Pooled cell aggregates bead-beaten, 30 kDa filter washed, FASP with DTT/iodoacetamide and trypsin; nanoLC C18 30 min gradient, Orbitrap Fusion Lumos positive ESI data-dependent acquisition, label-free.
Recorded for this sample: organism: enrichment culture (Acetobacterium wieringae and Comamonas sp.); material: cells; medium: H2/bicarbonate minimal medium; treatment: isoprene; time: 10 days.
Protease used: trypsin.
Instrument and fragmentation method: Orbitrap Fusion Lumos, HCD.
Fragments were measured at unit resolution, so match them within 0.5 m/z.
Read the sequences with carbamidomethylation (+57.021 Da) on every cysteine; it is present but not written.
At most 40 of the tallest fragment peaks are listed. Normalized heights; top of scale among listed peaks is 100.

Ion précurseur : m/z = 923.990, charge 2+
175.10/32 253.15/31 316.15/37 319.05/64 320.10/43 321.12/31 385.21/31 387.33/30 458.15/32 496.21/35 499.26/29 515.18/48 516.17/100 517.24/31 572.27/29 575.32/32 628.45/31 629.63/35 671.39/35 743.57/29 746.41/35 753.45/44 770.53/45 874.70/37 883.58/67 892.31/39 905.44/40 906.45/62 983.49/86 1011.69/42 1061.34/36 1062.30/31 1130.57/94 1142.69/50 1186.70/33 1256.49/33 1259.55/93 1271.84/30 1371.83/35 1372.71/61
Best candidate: STTDATQMQIVVINGLR (near certain)
Chemical formula: C77H135N23O27S
Calculated mass: 1845.9618 Da
Matched intensity: 21%
Bond coverage: 8 of 16
Residues whose order the peaks leave open: S1-A5, T6-Q7, I13-L16
Annotation:
  175.10 y1
  458.15 b5-H2O
  572.27 y5
  671.39 y6
  770.53 y7
  883.58 y8
  1011.69 y9
  1142.69 y10
  1371.83 y12